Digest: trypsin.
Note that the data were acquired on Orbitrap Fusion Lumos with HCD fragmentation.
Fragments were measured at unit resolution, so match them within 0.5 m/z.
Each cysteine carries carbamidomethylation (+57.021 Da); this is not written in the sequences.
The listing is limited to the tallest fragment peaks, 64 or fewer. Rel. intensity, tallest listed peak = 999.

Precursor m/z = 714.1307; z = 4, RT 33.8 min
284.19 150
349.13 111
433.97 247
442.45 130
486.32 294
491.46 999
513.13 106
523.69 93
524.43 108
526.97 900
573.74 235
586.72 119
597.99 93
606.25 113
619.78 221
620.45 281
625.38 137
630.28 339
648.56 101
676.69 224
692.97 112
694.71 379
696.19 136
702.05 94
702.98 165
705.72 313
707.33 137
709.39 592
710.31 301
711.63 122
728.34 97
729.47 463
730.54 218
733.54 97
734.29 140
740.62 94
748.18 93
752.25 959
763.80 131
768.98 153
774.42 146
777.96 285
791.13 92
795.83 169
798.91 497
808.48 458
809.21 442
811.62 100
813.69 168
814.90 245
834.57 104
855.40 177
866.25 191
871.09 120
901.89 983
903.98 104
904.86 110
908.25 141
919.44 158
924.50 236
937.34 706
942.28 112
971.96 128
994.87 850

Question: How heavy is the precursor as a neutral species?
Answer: 2852.494 Da, found by subtracting 1.00728 from the m/z and multiplying the difference by 4.

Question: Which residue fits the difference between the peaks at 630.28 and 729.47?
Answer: The residue matching the gap of 99.19 is valine (V), residue mass 99.07.

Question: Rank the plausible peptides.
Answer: SRTLTAVHDAWLDELVYPAEVVGRR, 0.99

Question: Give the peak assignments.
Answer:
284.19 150 none
349.13 111 none
433.97 247 b8++
442.45 130 y8++
486.32 294 none
491.46 999 b9++
513.13 106 none
523.69 93 none
524.43 108 none
526.97 900 b10++
573.74 235 none
586.72 119 none
597.99 93 none
606.25 113 none
619.78 221 none
620.45 281 none
625.38 137 none
630.28 339 b6
648.56 101 none
676.69 224 b12++
692.97 112 none
694.71 379 y12++
696.19 136 none
702.05 94 none
702.98 165 none
705.72 313 none
707.33 137 none
709.39 592 y18+++
710.31 301 none
711.63 122 none
728.34 97 none
729.47 463 b7
730.54 218 b7 isotope
733.54 97 none
734.29 140 none
740.62 94 none
748.18 93 none
752.25 959 y13++
763.80 131 none
768.98 153 none
774.42 146 none
777.96 285 none
791.13 92 none
795.83 169 none
798.91 497 none
808.48 458 y14++
809.21 442 none
811.62 100 none
813.69 168 none
814.90 245 none
834.57 104 none
855.40 177 none
866.25 191 none
871.09 120 none
901.89 983 y15++
903.98 104 none
904.86 110 none
908.25 141 none
919.44 158 none
924.50 236 none
937.34 706 y16++
942.28 112 none
971.96 128 none
994.87 850 y17++

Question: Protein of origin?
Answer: Small ribosomal subunit protein eS7 (rps-7, Q23312), residues 119 to 143.